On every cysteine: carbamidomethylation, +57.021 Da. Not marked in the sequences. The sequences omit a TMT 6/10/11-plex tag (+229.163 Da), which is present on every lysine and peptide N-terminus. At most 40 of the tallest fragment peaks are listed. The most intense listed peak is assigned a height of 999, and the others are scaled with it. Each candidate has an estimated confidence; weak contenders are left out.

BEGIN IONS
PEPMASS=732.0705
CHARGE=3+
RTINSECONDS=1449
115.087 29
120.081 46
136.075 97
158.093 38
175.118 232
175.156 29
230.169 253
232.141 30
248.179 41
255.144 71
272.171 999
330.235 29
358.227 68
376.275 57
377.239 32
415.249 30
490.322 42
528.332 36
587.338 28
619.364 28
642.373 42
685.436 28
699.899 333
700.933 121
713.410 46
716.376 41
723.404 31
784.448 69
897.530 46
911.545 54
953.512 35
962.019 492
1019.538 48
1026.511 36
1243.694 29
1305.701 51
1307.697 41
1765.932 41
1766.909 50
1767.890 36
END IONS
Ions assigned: 272.171 (y2); 962.019 (b13^2); 230.169 (intact tag); 175.118 (y1); 136.075 (imm. Y); 255.144 (y2-NH3); 784.448 (b6); 358.227 (b1); 897.530 (b7); 120.081 (imm. F); 713.410 (b5); 642.373 (b4); 716.376 (int(ENKD)); 158.093 (y1-NH3); 528.332 (b3); 953.512 (b13-NH3^2); 415.249 (b2); 330.235 (a1)
Assignment: QGLNAALFYENKDPR [0.99]
Calculated monoisotopic mass: 2193.1948 Da
Mass error: -2.3 ppm
Cleavages seen: 9 of 14
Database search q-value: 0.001
Source protein: Eukaryotic translation initiation factor 5B (EIF5B, A0A8V0YTY9)
Protein positions: 818-832
Taxon: Gallus gallus

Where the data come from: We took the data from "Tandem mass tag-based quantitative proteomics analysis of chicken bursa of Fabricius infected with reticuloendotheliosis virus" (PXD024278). Origin (species): Gallus gallus. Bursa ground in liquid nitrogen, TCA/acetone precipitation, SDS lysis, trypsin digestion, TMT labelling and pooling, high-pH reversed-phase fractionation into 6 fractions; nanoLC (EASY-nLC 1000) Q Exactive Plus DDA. enzyme=trypsin. The spectra come from Q Exactive Plus, and fragmentation was by HCD.